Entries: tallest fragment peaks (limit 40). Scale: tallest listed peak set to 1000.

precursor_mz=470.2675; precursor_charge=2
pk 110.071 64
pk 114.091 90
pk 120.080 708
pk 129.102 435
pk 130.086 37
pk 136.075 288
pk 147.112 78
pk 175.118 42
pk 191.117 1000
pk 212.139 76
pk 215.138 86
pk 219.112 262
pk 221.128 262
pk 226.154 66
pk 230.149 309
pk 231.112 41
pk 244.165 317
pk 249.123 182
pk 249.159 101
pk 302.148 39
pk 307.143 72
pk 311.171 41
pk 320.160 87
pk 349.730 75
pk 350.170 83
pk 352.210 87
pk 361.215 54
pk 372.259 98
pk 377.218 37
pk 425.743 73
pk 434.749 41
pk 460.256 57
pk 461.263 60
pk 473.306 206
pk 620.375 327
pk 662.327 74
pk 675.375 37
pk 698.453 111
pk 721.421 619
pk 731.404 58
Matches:
  AFTFTKPK 0.99
PTMs: none
Chemical formula: C46H70N10O11
Theoretical neutral mass: 938.5226 Da
Share of listed intensity explained: 82%
Backbone bonds with an ion: 7 of 7
Source protein: tRNA N6-adenosine threonylcarbamoyltransferase (tsaD, A5FB27)
Residues: 200-207
Precursor neutral mass: 938.520 Da
Order taken from the database: none
Peaks accounted for: 120.08 -> immonium F, 129.10 -> y1-H2O, 130.09 -> y1-NH3, 147.11 -> y1, 191.12 -> a2, 212.14 -> internal-TK-H2O, 219.11 -> b2, 221.13 -> internal-FT-CO, 226.15 -> y2-H2O, 230.15 -> internal-TK, 231.11 -> internal-FT-H2O, 244.17 -> y2, 249.12 -> internal-FT, 302.15 -> b3-H2O, 320.16 -> b3, 350.17 -> internal-TFT, 352.21 -> y6-H2O^2, 361.22 -> y6^2, 372.26 -> y3, 377.22 -> internal-FTK, 425.74 -> y7-H2O^2, 434.75 -> y7^2, 461.26 -> p-H2O^2, 473.31 -> y4, 620.38 -> y5, 721.42 -> y6

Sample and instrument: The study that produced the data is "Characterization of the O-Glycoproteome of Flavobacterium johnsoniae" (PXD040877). The analysed material came from Flavobacterium johnsoniae UW101. Conditions of this sample: strain: UW101; extract: SDS-PAGE gel bands, trypsin digest. Protein cleavage by trypsin. MS/MS acquired on Orbitrap Fusion Lumos.